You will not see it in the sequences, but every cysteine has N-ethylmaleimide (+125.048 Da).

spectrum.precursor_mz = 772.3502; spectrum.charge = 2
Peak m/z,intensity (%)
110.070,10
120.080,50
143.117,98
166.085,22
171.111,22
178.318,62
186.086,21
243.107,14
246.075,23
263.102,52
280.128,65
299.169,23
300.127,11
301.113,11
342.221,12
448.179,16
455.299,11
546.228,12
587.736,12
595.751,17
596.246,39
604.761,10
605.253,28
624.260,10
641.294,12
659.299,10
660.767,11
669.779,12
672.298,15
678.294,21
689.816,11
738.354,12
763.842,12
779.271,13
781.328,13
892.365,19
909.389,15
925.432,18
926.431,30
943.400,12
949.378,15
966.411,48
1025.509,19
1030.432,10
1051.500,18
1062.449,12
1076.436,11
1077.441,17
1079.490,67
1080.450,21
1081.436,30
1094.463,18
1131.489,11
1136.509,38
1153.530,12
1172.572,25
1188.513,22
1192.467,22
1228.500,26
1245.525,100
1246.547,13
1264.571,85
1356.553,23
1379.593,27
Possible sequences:
* GIQGGTSHCLGQNF, 99%
Elemental formula: C65H98N20O22S
Calculated mass: 1542.6885 Da
Error: -1.7 ppm
Backbone bonds with an ion: 12 of 13
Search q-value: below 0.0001
Precursor neutral mass: 1542.686 Da
Specificity: one end was not made by the enzyme
Interpreted peaks:
mz,ion
1245.525,y11
143.117,a2
1264.571,b12
1079.490,b10
280.128,y2
263.102,y2-NH3
120.080,imm F
966.411,b9
1136.509,b11
1228.500,y11-NH3
1356.553,y12-NH3
299.169,b3
171.111,b2
166.085,y1
1188.513,y10
186.086,internal QG
678.294,y12-H2O++
1051.500,a10
448.179,y4-NH3
949.378,b9-NH3
243.107,internal QN
1246.547,b12-H2O
763.842,precursor-NH3++
943.400,y7
738.354,b8
1062.449,b10-NH3
689.816,b13++
300.127,internal GQN
1131.489,y9
1030.432,y8
110.070,imm H

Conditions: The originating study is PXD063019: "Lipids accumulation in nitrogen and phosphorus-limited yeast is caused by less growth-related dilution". Species in the dataset: Yarrowia lipolytica and Rhodotorula toruloides. Recorded for this sample: strain: IFO0880; material: cells; method: label-free data-dependent acquisition, Orbitrap Fusion Lumos. Proteins were subjected to digestion with trypsin. Fragmentation was done with HCD.